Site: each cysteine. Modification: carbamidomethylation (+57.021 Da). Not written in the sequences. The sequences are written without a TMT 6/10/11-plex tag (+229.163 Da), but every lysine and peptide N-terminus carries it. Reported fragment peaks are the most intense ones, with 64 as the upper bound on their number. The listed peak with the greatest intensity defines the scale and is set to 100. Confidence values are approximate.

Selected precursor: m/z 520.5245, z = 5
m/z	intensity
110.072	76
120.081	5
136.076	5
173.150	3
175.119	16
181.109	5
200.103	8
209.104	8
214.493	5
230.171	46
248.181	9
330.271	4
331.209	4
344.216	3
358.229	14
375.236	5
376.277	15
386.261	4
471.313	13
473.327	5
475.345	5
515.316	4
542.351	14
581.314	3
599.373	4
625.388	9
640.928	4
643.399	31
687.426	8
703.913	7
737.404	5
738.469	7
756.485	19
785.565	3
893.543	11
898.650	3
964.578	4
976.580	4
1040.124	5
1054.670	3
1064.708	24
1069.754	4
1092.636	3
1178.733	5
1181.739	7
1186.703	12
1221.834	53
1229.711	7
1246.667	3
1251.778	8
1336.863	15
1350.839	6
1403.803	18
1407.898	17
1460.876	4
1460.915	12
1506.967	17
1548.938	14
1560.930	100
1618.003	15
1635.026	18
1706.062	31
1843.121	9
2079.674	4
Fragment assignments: [(110.072, "imm H"), (1221.834, "y4"), (230.171, "tag ion"), (1706.062, "y9"), (643.399, "b4"), (756.485, "b5"), (1635.026, "y8"), (1407.898, "y6"), (1506.967, "y7"), (376.277, "y1"), (1618.003, "y8-NH3"), (1336.863, "y5"), (358.229, "b1"), (542.351, "b3"), (471.313, "b2"), (893.543, "b6"), (625.388, "b4-H2O"), (1843.121, "y10"), (200.103, "int. AQ"), (209.104, "int. HA"), (738.469, "b5-H2O"), (181.109, "int. HA-CO"), (964.578, "b7"), (1092.636, "b8")]
Proposed peptide: QIATLHAQVADMKKK
Certainty: secure
Modified residues: only the fixed ones
Molecular formula: C105[13C]16H208N26[15N]4O29S
Calculated mass: 2597.5862 Da
Precursor mass error: -0.0 ppm
Intensity explained: 56%
Bond coverage: 12 of 14
Protein: Myosin-9 (MYH9, P35579)
Protein positions: 1358-1372
Organism: Homo sapiens
Measured neutral mass: 2597.586 Da
Order not fixed by the main ion series: M12-K14

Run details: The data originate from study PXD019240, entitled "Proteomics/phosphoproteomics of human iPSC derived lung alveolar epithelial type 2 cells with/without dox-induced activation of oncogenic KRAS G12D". Material from Homo sapiens was analysed. Experimental condition: strain: iPSC line with NKX2-1 GFP and SFTPC tdTomato reporters; material: iPSC-derived alveolar epithelial type 2 cells; genotype: doxycycline-inducible KRAS G12D in AAVS1; extract: whole proteome; tmt mix: doxycycline vs vehicle. Enzyme: trypsin. Acquisition was done on Q Exactive HF-X. The peak lists were processed by MaxQuant, which moves fragments of known charge to their 1+ m/z.